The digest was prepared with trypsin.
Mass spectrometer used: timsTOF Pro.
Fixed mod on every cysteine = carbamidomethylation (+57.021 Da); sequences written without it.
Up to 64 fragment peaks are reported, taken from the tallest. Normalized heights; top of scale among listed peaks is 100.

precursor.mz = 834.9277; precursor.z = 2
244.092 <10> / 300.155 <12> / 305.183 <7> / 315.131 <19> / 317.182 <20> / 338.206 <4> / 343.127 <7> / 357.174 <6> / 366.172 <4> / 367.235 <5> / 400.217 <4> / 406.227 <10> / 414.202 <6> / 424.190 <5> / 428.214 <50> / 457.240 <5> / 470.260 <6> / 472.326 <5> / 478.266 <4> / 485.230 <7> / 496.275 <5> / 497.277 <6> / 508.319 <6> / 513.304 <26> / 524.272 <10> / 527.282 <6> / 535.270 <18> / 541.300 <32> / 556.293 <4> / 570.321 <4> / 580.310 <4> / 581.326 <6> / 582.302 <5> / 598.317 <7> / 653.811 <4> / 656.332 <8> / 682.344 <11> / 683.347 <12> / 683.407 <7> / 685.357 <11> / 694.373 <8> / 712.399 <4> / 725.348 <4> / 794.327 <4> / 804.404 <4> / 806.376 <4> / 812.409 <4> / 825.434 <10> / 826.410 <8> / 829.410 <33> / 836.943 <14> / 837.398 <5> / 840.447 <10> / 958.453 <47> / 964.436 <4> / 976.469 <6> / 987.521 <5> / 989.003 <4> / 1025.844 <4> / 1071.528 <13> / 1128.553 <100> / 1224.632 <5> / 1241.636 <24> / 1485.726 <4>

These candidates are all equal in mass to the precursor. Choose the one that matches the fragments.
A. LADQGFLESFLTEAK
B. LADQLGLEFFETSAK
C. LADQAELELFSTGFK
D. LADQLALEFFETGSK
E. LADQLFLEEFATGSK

LADQLGLEFFETSAK, option B. b and y ions matched to peaks: 5 for A, 16 for B, 5 for C, 6 for D and 6 for E.

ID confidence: confident
Fragment ions: 305.183 y3 +SAK | 406.227 y4 +T | 535.270 y5 +E | 682.344 y6 +F | 829.410 y7 +F | 958.453 y8 +E | 1071.528 y9 +L | 1128.553 y10 +G | 1241.636 y11 +L | 685.357 y12++ +Q | 300.155 b3 +LAD | 428.214 b4 +Q | 541.300 b5 +L | 598.317 b6 +G | 840.447 b8 +LE | 987.521 b9 +F | 1224.632 y11-NH3 | 524.272 b5-NH3 | 580.310 b6-H2O | 694.373 b7-NH3 | 400.217 a4 | 513.304 a5 | 826.410 precursor-NH3++ | 244.092 internal-DQ | 315.131 internal-ADQ | 357.174 internal-DQL | 414.202 internal-DQLG | 424.190 internal-EFF